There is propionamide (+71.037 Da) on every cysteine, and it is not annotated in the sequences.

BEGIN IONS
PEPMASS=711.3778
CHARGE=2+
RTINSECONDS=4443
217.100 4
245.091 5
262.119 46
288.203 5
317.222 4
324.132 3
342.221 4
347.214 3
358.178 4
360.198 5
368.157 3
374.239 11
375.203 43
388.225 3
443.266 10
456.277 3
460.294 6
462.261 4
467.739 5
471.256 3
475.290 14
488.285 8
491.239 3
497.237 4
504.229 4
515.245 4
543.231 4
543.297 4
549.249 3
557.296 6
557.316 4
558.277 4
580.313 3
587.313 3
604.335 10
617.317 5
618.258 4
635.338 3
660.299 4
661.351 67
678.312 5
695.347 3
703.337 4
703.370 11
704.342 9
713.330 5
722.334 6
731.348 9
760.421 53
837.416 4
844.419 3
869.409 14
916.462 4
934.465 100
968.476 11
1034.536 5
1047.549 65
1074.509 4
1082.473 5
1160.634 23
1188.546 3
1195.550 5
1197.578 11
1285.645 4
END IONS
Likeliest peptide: FNILCVGETGIGK - toss-up; alternatively FNILCVGETGLGK - toss-up
Peaks accounted for, assuming the first:
m/z 934.465: y9
m/z 661.351: y7
m/z 1047.549: y10
m/z 760.421: y8
m/z 262.119: b2
m/z 375.203: b3
m/z 1160.634: y11
m/z 475.290: y5
m/z 374.239: y4
m/z 604.335: y6
m/z 488.285: b4
m/z 460.294: a4
m/z 467.739: y9²⁺
m/z 245.091: b2-NH3
m/z 317.222: y3
m/z 916.462: y9-H2O
m/z 358.178: b3-NH3
m/z 347.214: a3
m/z 587.313: y6-NH3
m/z 471.256: b4-NH3

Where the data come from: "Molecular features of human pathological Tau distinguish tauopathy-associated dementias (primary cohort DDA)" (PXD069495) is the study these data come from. In terms of species, the sample is from Homo sapiens. Conditions of this sample: material: cerebral cortex; clinical group: Alzheimer disease; extract: sarkosyl-insoluble fraction. Proteins were proteolysed with trypsin. Data were collected on timsTOF Pro.